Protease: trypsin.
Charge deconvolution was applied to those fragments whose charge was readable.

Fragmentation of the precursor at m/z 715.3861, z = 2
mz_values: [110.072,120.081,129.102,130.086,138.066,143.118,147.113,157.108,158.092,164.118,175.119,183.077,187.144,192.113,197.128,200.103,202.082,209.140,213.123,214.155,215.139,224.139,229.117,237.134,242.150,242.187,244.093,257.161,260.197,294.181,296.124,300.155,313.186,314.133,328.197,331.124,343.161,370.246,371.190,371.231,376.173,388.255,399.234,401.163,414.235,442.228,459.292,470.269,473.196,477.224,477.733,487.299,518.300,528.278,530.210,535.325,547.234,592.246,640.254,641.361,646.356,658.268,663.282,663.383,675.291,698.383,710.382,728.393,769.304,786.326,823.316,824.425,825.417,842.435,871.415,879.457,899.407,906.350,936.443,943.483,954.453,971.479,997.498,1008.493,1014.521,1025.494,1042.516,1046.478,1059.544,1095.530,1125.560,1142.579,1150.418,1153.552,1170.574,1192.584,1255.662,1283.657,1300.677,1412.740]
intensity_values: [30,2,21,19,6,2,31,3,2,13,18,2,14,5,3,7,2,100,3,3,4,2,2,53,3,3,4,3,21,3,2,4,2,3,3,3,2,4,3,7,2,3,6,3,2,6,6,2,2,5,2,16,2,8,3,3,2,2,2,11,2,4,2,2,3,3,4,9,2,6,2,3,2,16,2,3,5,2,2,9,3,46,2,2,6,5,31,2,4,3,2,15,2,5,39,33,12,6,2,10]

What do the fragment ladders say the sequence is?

Precursor record: m/z 715.3861 | charge 2+ | neutral mass 1428.758 Da.

y series read C-terminus first; origin at water plus a proton (19.018):
y1 147.113: +128.095 = K
y2 260.197: +113.084 = L/I
y3 388.255: +128.058 = Q
y4 459.292: +71.037 = A
From the last y ion up to MH+: 970.47 = a stretch that the mass alone does not identify

b ladder, read from the N-terminal end, beginning with a proton (1.007):
b(n) 399.234: +398.227 = a stretch that the mass alone does not identify
b(n) 528.278: +129.044 = E
b(n) 641.361: +113.083 = L/I
b(n) 728.393: +87.032 = S
b(n) 842.435: +114.042 = N
b(n) 971.479: +129.044 = E
b(n) 1042.516: +71.037 = A
b(n) 1170.574: +128.058 = Q
b(n) 1283.657: +113.083 = L/I
Delta mass, final b ion to full peptide (MH+ minus water): 128.10 = K

These singly charged ions give only part of the sequence: <398.227>ELSNEAQLK. L stands for leucine or isoleucine, which have the same mass.

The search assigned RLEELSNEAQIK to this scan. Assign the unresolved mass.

398.227 Da is RLE, whose residues add up to 398.228.
Total: 1428.757 Da calculated, 1428.758 Da from the precursor.

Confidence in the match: secure, 99%
What each peak is:
mz,ion
971.479,b8+
1170.574,b10+
1042.516,b9+
147.113,y1+
129.102,y1-H2O+
260.197,y2+
130.086,y1-NH3+
842.435,b7+
1142.579,y10-H2O+
1255.662,y11-H2O+
641.361,b5+
943.483,a8+
728.393,b6+
528.278,b4+
371.231,y3-NH3+
459.292,y4+
1014.521,a9+
1283.657,b11+
442.228,internal EAQI
399.234,b3+
1025.494,b9-NH3+
1153.552,b10-NH3+
710.382,b6-H2O+
370.246,y3-H2O+
824.425,b7-H2O+
954.453,b8-NH3+
242.187,y2-H2O+
388.255,y3+
331.124,internal SNE
313.186,internal AQI
477.733,b8-NH3++
825.417,b7-NH3+